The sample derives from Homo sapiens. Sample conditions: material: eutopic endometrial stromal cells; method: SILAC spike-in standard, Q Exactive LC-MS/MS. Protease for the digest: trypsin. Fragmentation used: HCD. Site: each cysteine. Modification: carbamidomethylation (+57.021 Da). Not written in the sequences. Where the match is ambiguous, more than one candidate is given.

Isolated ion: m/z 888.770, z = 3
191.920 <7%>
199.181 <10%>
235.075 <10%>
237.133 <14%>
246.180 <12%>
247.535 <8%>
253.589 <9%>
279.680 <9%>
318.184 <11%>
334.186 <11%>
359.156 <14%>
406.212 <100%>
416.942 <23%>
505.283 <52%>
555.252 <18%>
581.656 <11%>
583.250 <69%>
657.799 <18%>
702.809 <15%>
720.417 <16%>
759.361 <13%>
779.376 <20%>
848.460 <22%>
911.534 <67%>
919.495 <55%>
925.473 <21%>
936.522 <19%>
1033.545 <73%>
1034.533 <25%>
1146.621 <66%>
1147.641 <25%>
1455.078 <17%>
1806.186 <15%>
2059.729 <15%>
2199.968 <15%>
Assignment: KDDSHPVHVDNCILNAETLVCVK selected as M+1, 90%
Mods: only the fixed ones; Elemental formula: C112H183N33O38S2; Matched intensity: 58%; Observed mass: 2663.288 Da (M+1 peak); Order taken from the database: K1-D3, S4-H5, P6-V7, H8-C12, E17-L19, V22-K23
Fragment ions: y2 = 246.180; internal-HPV = 334.186; b3 = 359.156; y3 = 406.212; y4 = 505.283; a5 = 555.252; b5 = 583.250; b12(2+) = 702.809; b7 = 779.376; y7 = 848.460; y8 = 919.495; y9 = 1033.545; y10 = 1146.621